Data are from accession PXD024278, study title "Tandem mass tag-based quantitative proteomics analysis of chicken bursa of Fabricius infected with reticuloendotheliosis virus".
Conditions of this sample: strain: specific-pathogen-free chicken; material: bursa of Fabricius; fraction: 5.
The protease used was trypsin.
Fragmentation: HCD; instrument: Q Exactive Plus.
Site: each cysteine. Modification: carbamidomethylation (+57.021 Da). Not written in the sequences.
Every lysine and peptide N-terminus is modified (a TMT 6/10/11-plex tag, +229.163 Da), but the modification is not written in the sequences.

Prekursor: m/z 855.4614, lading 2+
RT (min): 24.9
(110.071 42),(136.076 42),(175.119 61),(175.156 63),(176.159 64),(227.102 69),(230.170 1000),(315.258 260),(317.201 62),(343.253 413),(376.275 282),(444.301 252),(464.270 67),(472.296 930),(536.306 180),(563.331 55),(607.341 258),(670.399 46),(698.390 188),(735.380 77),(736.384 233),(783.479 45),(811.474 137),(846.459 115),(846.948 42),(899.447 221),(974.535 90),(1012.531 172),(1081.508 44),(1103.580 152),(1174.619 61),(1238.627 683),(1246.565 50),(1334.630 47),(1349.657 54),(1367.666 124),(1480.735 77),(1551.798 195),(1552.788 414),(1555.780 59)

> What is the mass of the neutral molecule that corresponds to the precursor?
Applying (m/z − 1.00728) × 2 yields 1708.908 Da.

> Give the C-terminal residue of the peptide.
That is lysine (K).

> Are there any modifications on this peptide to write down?
No, none to report.

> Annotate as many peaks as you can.
y1+ +K 376.275
y2+ +C 536.306
y3+ +A 607.341
y4+ +E 736.384
y5+ +Y 899.447
y6+ +L 1012.531
y8+ +PE 1238.627
y9+ +E 1367.666
b1+ +L 343.253
b2+ +E 472.296
b4+ +PE 698.390
b5+ +L 811.474
b6+ +Y 974.535
b7+ +E 1103.580
b8+ +A 1174.619
y9-H2O+ 1349.657
a1+ 315.258
a2+ 444.301
a4+ 670.399
a5+ 783.479
precursor-H2O++ 846.459
precursor-NH3++ 846.948
internal EP 227.102
Imm-Y 136.076
cleaved tag 230.170

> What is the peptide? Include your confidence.
LEPELYEACK, probability 99%

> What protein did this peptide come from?
Golgi apparatus protein 1 (GLG1, Q02391), residues 781 to 790.

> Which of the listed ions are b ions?
b1, b2, b4, b5, b6, b7 and b8.

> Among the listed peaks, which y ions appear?
y1, y2, y3, y4, y5, y6, y8 and y9.

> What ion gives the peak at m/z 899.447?
The annotation at m/z 899.447 is y5+, which stands for the last 5 residues (YEACK), charge 1+.